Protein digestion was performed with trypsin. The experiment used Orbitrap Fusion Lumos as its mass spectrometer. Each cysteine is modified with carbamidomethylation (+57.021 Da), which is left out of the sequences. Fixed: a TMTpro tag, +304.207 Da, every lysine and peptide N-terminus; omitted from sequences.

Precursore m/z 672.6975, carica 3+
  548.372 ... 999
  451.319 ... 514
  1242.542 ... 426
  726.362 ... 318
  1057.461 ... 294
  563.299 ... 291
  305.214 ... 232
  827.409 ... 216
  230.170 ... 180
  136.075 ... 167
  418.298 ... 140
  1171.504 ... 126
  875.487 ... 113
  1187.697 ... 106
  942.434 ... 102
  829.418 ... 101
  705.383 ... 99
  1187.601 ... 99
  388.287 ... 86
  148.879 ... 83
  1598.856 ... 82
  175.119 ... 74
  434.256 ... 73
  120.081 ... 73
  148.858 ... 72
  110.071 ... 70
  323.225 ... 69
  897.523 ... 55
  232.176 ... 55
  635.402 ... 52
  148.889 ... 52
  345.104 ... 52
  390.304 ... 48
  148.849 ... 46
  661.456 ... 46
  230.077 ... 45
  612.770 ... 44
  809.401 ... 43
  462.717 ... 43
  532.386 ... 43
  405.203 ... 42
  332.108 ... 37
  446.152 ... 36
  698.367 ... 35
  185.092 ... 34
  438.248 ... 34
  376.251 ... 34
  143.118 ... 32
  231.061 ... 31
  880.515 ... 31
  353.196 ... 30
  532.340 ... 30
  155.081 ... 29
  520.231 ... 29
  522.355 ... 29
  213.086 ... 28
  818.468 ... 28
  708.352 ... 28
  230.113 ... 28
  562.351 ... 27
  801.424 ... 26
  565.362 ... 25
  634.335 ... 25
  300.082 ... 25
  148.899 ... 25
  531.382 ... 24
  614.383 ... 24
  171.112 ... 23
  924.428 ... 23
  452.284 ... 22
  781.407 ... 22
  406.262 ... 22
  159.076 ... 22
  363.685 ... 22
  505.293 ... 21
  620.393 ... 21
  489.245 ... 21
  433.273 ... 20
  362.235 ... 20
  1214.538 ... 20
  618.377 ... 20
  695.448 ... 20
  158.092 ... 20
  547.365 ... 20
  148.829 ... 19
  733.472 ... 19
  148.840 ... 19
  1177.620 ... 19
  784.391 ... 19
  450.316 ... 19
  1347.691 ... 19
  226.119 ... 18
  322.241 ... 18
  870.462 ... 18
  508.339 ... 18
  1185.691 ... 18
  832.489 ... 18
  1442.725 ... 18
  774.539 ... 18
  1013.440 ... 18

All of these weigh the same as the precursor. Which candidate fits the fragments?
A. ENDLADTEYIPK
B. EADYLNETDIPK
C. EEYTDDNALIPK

Answer: C
Looking at matched b and y ions, we get 4 for A, 5 for B and 12 for C.

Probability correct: 99%
Peak assignments: 451.319 y_1 +K; 548.372 y_2 +P; 661.456 y_3 +I; 774.539 y_4 +L; 434.256 b_1 +E; 563.299 b_2 +E; 726.362 b_3 +Y; 827.409 b_4 +T; 942.434 b_5 +D; 1057.461 b_6 +D; 1171.504 b_7 +N; 1242.542 b_8 +A; 708.352 b_3-H2O; 809.401 b_4-H2O; 924.428 b_5-H2O; 406.262 a_1; 698.367 a_3; 230.077 internal-DN; 231.061 internal-DD; 332.108 internal-TDD; 345.104 internal-DDN; 446.152 internal-TDDN; 136.075 immonium Y; 305.214 cleaved tag